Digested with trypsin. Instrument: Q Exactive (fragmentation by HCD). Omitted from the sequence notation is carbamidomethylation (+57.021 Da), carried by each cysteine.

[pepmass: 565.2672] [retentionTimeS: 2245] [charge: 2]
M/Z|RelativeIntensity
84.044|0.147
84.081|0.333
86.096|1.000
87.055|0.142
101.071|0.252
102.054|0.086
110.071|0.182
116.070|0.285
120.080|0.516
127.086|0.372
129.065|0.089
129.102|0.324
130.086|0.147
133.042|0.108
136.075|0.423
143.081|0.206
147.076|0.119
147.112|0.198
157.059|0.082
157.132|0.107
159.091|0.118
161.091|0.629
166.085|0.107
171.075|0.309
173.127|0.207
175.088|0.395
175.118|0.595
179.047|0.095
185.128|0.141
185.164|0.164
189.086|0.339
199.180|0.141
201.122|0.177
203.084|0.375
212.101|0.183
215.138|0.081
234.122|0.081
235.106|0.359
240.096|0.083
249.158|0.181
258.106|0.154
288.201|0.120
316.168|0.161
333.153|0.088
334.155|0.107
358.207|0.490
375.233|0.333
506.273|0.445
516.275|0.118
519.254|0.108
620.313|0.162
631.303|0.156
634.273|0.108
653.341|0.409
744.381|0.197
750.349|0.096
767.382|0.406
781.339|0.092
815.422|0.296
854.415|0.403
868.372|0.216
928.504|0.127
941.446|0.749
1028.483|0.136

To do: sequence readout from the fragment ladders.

The precursor ion at m/z 565.2672 carries charge 2+, so its neutral mass is 1128.520 Da.

y series, C-terminal residue first, counted from water plus a proton (19.018):
y1 175.118: +156.100 = R
y2 288.201: +113.083 = L/I
y3 375.233: +87.032 = S
y4 506.273: +131.040 = M
y5 653.341: +147.068 = F
y6 767.382: +114.041 = N
y7 854.415: +87.033 = S
y8 941.446: +87.031 = S
y9 1028.483: +87.037 = S
Remainder from the last y ion to MH+: 101.04 = T

The spectrum is assigned to TSSSNFMSIR, calculated mass 1128.523 Da. The ladders do not distinguish L from I.

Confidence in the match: confident
Ion assignments:
| m/z | ion |
|---|---|
| 86.096 | imm L/I |
| 941.446 | y_8 |
| 161.091 | a_2 |
| 175.118 | y_1 |
| 120.080 | imm F |
| 358.207 | y_3-NH3 |
| 506.273 | y_4 |
| 653.341 | y_5 |
| 767.382 | y_6 |
| 854.415 | y_7 |
| 189.086 | b_2 |
| 375.233 | y_3 |
| 171.075 | b_2-H2O |
| 173.127 | int. SI-CO |
| 201.122 | int. SI |
| 258.106 | b_3-H2O |
| 87.055 | imm N |
| 1028.483 | y_9 |
| 288.201 | y_2 |
| 750.349 | y_6-NH3 |